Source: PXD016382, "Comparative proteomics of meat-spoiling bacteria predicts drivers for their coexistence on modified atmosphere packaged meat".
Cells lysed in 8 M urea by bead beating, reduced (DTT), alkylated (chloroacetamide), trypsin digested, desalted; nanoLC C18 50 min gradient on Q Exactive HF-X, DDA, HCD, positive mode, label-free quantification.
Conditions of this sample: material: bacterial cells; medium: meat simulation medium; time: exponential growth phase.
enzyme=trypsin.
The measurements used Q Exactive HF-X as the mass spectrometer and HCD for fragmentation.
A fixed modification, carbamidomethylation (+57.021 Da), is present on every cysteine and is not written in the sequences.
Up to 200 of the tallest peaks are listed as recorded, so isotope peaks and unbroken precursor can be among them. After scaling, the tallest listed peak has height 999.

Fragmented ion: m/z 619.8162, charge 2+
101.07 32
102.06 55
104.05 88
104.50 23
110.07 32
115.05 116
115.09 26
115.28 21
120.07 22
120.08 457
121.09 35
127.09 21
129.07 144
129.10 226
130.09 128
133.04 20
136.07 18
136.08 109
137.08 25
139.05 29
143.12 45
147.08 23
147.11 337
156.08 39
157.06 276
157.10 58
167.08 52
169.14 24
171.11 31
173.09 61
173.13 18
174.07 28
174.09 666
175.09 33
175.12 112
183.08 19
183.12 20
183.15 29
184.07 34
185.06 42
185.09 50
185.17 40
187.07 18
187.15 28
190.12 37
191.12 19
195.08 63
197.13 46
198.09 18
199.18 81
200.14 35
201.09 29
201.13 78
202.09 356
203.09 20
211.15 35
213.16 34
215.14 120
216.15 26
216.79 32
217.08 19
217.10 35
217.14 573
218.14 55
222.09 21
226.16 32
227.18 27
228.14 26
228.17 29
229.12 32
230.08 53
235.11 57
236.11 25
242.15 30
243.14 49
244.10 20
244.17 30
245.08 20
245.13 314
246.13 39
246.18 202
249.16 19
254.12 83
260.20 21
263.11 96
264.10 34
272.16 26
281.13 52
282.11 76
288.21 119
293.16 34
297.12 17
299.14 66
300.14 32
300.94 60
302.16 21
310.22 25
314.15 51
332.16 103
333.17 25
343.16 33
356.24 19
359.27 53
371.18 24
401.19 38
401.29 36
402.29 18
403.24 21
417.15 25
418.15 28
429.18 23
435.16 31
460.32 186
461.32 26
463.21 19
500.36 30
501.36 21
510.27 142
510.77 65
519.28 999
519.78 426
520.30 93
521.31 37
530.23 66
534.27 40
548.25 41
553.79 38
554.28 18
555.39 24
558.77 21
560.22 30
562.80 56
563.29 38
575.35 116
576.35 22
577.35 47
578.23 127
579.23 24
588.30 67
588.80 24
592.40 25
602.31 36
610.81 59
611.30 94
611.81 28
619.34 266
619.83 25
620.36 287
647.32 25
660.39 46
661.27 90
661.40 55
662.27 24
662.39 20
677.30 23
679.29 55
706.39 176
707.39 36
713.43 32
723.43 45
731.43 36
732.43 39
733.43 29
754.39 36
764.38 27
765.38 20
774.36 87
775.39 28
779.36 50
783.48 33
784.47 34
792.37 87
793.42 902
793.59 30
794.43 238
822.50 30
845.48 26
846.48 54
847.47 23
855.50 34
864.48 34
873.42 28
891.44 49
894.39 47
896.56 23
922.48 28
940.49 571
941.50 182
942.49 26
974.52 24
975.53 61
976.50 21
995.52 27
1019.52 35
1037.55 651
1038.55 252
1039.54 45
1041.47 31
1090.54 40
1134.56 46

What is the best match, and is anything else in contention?
NSPFSMDTIVK
P(correct): 0.99

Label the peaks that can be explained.
104.05 is imm M; 120.08 is imm F; 121.09 is imm F iso1; 129.10 is y1-H2O; 130.09 is y1-NH3; 147.11 is y1; 157.10 is internal-SP-CO; 167.08 is internal-SP-H2O; 174.09 is a2; 175.09 is a2 iso1; 184.07 is b2-H2O; 185.06 is b2-NH3; 185.09 is internal-SP; 185.17 is internal-IV-CO; 187.15 is internal-TI-CO; 197.13 is internal-TI-H2O; 202.09 is b2; 203.09 is b2 iso1; 213.16 is internal-IV; 215.14 is internal-TI; 216.15 is internal-TI iso1; 217.08 is internal-DT; 217.10 is internal-FS-H2O; 217.14 is internal-PF-CO; 218.14 is internal-PF-CO iso1; 228.17 is y2-H2O; 235.11 is internal-FS; 245.13 is internal-PF; 246.13 is internal-PF iso1; 246.18 is y2; 281.13 is b3-H2O; 282.11 is b3-NH3; 299.14 is b3; 300.14 is b3 iso1; 314.15 is internal-SPF-H2O; 332.16 is internal-SPF; 333.17 is internal-SPF iso1; 359.27 is y3; 429.18 is b4-NH3; 435.16 is internal-SMDT; 460.32 is y4; 461.32 is y4 iso1; 463.21 is internal-PFSM; 510.27 is y9-H2O++; 510.77 is y9-NH3++; 519.28 is y9++; 519.78 is y9++ iso1; 553.79 is y10-H2O++; 554.28 is y10-NH3++; 562.80 is y10++; 575.35 is y5; 576.35 is y5 iso1; 578.23 is internal-PFSMD; 579.23 is internal-PFSMD iso1; 610.81 is precursor-H2O++; 611.30 is precursor-NH3++; 679.29 is internal-PFSMDT; 706.39 is y6; 707.39 is y6 iso1; 793.42 is y7; 794.43 is y7 iso1; 922.48 is y8-H2O; 940.49 is y8; 941.50 is y8 iso1; 1037.55 is y9; 1038.55 is y9 iso1; 1039.54 is y9 iso2

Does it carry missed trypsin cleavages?
None.

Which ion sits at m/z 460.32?
You are looking at y4 at m/z 460.32, which corresponds to the last 4 residues (TIVK), charge 1+.

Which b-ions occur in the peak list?
b2 and b3.

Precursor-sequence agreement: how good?
A theoretical m/z of 619.8079 puts the error at +13.4 ppm.